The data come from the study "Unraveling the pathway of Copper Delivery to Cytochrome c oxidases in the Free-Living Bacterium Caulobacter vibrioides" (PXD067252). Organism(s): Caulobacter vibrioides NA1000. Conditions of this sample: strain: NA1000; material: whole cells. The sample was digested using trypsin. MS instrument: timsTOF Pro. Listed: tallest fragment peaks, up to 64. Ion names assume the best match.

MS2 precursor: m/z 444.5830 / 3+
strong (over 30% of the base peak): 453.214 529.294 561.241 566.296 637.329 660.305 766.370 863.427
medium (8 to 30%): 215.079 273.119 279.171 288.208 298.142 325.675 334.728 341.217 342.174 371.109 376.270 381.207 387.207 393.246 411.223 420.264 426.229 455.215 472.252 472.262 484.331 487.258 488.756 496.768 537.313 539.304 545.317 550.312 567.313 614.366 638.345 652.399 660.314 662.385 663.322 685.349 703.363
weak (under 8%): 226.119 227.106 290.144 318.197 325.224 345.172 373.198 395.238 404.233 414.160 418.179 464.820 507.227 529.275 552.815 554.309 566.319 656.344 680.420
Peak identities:
- 290.144: y2
- 453.214: y3
- 227.106: y3 2+
- 566.296: y4
- 637.329: y5
- 766.370: y6
- 863.427: y7
- 552.815: y9 2+
- 341.217: b3
- 273.119: y2-NH3
- 487.258: y8-H2O 2+
- 411.223: internal PEAL
Assignment: NIIKPEALYDR (confidence 99%)
Modifications: none; Monoisotopic mass: 1330.7245 Da; Intensity explained: 32%; Bond coverage: 8 of 10; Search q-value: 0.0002; Protein: N-methylhydantoinase HyuB (CCNA_02454, A0A0H3C9T9); Position in protein: 107-117; Species: Caulobacter vibrioides; Measured neutral mass: 1330.727 Da; Order not shown by the fragments: N1-I2, D10-R11